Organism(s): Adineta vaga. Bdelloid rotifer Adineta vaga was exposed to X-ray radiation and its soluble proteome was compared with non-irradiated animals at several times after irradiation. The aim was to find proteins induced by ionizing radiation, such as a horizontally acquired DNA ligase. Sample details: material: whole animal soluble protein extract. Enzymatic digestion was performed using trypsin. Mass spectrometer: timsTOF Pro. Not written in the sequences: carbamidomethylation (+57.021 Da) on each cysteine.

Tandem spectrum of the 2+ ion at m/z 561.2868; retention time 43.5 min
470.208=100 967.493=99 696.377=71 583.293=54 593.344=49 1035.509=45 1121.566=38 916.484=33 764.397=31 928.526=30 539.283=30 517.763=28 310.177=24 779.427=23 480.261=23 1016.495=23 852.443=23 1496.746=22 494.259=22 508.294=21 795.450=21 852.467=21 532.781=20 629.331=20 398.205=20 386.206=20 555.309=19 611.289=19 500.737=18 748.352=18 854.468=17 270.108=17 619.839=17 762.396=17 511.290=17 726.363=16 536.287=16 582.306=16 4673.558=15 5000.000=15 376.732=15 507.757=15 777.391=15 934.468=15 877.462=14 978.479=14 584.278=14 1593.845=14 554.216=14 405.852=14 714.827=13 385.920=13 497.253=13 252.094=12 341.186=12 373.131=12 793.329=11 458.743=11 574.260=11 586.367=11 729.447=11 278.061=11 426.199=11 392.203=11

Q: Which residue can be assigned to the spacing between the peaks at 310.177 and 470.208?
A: The separation is 160.031, consistent with cysteine (C) with carbamidomethylation at residue mass 160.031.

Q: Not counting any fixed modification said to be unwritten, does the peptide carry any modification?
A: None to report.

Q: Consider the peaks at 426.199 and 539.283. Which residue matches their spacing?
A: Observed difference: 113.084. Matching residue: leucine or isoleucine (L/I). Residue mass: 113.084.

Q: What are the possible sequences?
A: GPDGVLLCYK
Match confidence: firm

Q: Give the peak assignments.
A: 270.108 -> b3 | 310.177 -> y2 | 398.205 -> a5 | 426.199 -> b5 | 470.208 -> y3 | 511.290 -> a6 | 532.781 -> y9(2+) | 539.283 -> b6 | 583.293 -> y4 | 696.377 -> y5 | 795.450 -> y6 | 852.467 -> y7 | 967.493 -> y8 | 1121.566 -> precursor

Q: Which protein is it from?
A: Nocturnin (XAT740_LOCUS39313, A0A815SQH7, Adineta ricciae), residues 131 to 140 (other genes whose proteins hold it: 12).

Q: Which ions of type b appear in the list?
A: b3, b5 and b6.

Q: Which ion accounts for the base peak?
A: Ion y3 is the peak at m/z 470.208: the last 3 residues (CYK), charge 1+.

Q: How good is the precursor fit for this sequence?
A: The calculated m/z equals 561.2866; accordingly, the error equals +0.3 ppm.